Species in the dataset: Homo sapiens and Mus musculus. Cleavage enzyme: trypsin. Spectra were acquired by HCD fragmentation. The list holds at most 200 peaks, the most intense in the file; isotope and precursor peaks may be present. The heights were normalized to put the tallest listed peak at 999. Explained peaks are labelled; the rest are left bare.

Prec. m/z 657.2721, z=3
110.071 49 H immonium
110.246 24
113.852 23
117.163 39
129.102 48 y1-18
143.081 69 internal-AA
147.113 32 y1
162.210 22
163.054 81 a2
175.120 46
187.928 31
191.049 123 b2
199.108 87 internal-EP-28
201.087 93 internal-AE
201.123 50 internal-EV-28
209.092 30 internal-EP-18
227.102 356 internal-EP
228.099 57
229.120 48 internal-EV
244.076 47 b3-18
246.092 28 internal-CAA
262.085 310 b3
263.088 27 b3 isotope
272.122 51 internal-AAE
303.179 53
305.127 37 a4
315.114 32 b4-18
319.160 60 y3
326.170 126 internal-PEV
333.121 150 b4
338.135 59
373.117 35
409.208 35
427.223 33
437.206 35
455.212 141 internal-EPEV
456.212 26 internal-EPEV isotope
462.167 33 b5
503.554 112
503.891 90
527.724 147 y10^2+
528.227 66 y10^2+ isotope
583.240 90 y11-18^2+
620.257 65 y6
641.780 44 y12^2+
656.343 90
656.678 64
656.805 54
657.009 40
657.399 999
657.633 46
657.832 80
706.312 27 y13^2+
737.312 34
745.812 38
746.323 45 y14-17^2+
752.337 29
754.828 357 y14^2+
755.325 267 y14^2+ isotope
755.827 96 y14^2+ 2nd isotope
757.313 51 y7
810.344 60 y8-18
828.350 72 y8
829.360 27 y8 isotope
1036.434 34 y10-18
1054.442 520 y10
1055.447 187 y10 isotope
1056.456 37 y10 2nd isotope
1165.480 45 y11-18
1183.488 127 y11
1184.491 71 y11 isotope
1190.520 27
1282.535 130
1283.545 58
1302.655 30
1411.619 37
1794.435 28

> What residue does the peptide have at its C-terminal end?
It is lysine (K).

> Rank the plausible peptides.
SCAAEPEVEPEAHEGDGDK (high, 99%)

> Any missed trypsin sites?
Zero missed sites.

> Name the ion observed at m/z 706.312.
The peak at m/z 706.312 comes from y13^2+, that is, the last 13 residues (EVEPEAHEGDGDK), charge 2+.

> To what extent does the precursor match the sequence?
Using the theoretical m/z of 657.2742, one obtains an error of -3.2 ppm.